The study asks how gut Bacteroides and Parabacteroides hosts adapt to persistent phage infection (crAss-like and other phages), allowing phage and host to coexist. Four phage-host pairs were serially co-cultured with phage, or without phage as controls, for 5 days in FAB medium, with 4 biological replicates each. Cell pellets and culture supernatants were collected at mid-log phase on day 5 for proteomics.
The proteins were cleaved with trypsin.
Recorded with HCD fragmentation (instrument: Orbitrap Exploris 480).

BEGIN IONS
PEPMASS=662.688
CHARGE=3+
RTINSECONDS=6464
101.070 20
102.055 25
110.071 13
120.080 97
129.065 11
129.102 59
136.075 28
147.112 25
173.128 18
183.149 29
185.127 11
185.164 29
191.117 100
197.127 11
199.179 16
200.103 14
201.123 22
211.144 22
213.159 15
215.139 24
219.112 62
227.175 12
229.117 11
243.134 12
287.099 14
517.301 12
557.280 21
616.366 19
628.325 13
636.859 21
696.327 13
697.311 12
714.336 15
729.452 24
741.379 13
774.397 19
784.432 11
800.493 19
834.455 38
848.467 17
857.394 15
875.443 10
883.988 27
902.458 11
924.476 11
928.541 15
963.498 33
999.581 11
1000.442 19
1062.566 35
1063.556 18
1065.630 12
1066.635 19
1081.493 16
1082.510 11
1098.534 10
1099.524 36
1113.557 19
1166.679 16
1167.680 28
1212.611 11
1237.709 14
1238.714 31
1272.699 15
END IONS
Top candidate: DNGASLGVPIVEGLSTIESK - probable
Modifications: none
Chemical formula: C85H144N22O32
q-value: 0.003
Precursor neutral mass: 1985.042 Da
What each peak is:
129.102 → y1-H2O
834.455 → y8
1062.566 → y10
963.498 → y9
102.055 → immonium E
147.112 → y1
636.859 → y12++
1272.699 → y12
714.336 → b8
287.099 → b3
696.327 → b8-H2O
697.311 → b8-NH3
924.476 → b10